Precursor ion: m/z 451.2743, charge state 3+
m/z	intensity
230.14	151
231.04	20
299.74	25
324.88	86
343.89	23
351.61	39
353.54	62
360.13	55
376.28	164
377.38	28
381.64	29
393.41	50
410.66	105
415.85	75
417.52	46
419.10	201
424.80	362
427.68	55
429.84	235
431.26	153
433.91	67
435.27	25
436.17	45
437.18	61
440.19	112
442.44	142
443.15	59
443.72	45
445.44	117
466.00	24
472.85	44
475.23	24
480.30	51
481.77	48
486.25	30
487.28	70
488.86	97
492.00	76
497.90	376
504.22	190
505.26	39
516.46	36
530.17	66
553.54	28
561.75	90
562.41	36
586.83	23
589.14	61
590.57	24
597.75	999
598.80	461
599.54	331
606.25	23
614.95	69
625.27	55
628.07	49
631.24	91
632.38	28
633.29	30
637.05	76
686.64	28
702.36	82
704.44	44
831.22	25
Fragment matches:
376.28: y1
504.22: y2
633.29: y3
704.44: y4
431.26: y5++
324.88: b3++
424.80: b5++
488.86: b6++
631.24: b3-NH3
702.36: b4-NH3
445.44: precursor-H2O+++
377.38: y1 M+1
505.26: y2 M+1
632.38: b3-NH3 M+1
First choice: (tmt)-YVRAEQK(tmt) (almost certain)
Modified residues: a TMT 6/10/11-plex tag on the N-terminus and a TMT 6/10/11-plex tag on K7; Cleavages seen: 5 of 6; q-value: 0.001; Species: Mus musculus

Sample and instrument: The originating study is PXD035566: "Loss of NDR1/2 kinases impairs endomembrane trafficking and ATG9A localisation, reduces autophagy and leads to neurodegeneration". The material is from Mus musculus. Experimental condition: strain: C57BL/6J background; material: hippocampus; time: postnatal day 20; extract: total proteome (phospho-enrichment flow-through), high-pH reversed-phase fraction; tmt mix: 5 control and 5 Ndr1/2 double knockout hippocampi; fraction: high-pH fraction 4. Peptides were produced with trypsin as the protease. Mass spectrometer: Orbitrap Eclipse. Fragmentation method: CID. MS2 resolution: low (0.5 m/z tolerance).